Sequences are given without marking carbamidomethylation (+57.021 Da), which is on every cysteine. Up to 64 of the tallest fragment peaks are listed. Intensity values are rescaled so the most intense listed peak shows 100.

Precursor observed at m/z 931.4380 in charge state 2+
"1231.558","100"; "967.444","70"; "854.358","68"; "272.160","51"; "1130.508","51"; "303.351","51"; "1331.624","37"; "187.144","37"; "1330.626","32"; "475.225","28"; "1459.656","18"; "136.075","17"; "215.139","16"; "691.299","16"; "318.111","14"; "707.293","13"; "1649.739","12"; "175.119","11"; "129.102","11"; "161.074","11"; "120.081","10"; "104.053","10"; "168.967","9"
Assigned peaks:
175.119 y1 +R
475.225 y4 +ENG
691.299 y6 +TD
854.358 y7 +Y
967.444 y8 +L
1130.508 y9 +Y
1231.558 y10 +T
1330.626 y11 +V
1459.656 y12 +E
215.139 b2 +TL
272.160 b3 +G
187.144 a2
318.111 int. GME
104.053 M immonium
136.075 Y immonium
1331.624 y11 M+1
Ranking:
* TLGMEVTYLYTDENGR: firm, 99%
Matched intensity: 83%
From protein: cysteine desulfurase (NAMH_0812, B9L9A7)
Residues: 113-128

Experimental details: The material is from Nautilia sp. PV-1. The sample: strain: PV-1; material: cells; genome: NZ_CP026530. The protein sample was treated with trypsin for digestion. MS used: Q Exactive HF.